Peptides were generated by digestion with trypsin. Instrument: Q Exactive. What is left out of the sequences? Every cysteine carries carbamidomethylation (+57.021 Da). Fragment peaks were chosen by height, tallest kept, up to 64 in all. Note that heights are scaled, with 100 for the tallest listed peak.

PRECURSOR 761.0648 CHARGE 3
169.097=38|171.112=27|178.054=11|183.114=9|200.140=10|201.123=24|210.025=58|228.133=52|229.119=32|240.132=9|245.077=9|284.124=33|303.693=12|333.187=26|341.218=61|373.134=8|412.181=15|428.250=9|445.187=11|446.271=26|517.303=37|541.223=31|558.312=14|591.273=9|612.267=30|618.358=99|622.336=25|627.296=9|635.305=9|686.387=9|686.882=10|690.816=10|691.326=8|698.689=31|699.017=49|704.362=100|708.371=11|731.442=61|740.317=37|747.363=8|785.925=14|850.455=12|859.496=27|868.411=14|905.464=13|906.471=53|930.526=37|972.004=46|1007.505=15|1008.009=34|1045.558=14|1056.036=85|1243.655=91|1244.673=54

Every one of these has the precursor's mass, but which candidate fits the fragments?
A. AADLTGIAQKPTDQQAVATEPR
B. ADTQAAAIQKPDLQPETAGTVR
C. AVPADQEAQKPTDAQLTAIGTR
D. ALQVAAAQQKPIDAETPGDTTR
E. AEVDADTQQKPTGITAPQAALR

AVPADQEAQKPTDAQLTAIGTR, choice C.

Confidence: 99%
Annotation:
169.097	int. PA
171.112	b2
284.124	int. PAD
333.187	y3
373.134	int. DQE
412.181	int. PADQ
446.271	y4
517.303	y5
541.223	int. PADQE
618.358	y6
622.336	y12++
686.387	y13++
704.362	y20+++
731.442	y7
785.925	y15++
850.455	y16++
859.496	y8
905.464	y17-H2O++
930.526	y9
972.004	y18++
1007.505	y19++
1008.009	y19++ iso1
1045.558	y10
1056.036	y20++
1243.655	y12